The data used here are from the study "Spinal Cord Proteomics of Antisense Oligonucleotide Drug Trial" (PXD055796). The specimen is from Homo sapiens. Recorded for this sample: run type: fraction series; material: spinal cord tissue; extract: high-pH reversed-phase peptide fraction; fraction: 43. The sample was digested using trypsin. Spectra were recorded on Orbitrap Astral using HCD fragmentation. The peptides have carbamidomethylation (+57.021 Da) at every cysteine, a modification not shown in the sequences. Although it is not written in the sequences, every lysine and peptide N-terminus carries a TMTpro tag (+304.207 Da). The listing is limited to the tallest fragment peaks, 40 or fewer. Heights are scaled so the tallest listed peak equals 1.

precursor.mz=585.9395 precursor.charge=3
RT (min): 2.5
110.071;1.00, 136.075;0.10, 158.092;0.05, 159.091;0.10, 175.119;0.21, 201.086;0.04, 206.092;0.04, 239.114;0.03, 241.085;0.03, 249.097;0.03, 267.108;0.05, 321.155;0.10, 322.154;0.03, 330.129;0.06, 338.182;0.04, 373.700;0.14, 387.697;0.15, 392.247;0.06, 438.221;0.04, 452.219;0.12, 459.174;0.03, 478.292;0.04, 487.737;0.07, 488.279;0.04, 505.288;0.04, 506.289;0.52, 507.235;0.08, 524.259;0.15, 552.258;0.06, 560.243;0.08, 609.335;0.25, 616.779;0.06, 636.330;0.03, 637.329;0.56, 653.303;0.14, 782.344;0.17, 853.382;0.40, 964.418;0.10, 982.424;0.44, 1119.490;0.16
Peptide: SNMHEAEEWYR
P(correct): 0.99
PTMs: only the fixed ones; Chemical formula: C70[13C]7H111N19[15N]2O24S; Monoisotopic mass: 1754.8007 Da; Explained intensity: 94%; Bonds covered: 10 of 10; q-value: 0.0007; Protein: Glial fibrillary acidic protein (GFAP, P14136); Protein's organism: Homo sapiens; Measured neutral mass: 1754.797 Da; Order not fixed by the main ion series: none
Marked peaks:
110.071;1.00 = H immonium, 136.075;0.10 = Y immonium, 158.092;0.05 = y1-NH3, 159.091;0.10 = W immonium, 175.119;0.21 = y1, 201.086;0.04 = int(EA), 206.092;0.04 = unknown, 239.114;0.03 = int(HE-CO), 241.085;0.03 = unknown, 249.097;0.03 = int(HE-H2O), 267.108;0.05 = int(HE), 321.155;0.10 = y2-NH3, 322.154;0.03 = unknown, 330.129;0.06 = int(EAE), 338.182;0.04 = y2, 373.700;0.14 = unknown, 387.697;0.15 = b4(2+), 392.247;0.06 = b1, 438.221;0.04 = unknown, 452.219;0.12 = b5(2+), 459.174;0.03 = int(EAEE), 478.292;0.04 = a2, 487.737;0.07 = b6(2+), 488.279;0.04 = b2-H2O, 505.288;0.04 = unknown, 506.289;0.52 = b2, 507.235;0.08 = y3-NH3, 524.259;0.15 = y3, 552.258;0.06 = b7(2+), 560.243;0.08 = y8(2+), 609.335;0.25 = a3, 616.779;0.06 = b8(2+), 636.330;0.03 = unknown, 637.329;0.56 = b3, 653.303;0.14 = y4, 782.344;0.17 = y5, 853.382;0.40 = y6, 964.418;0.10 = y7-H2O, 982.424;0.44 = y7, 1119.490;0.16 = y8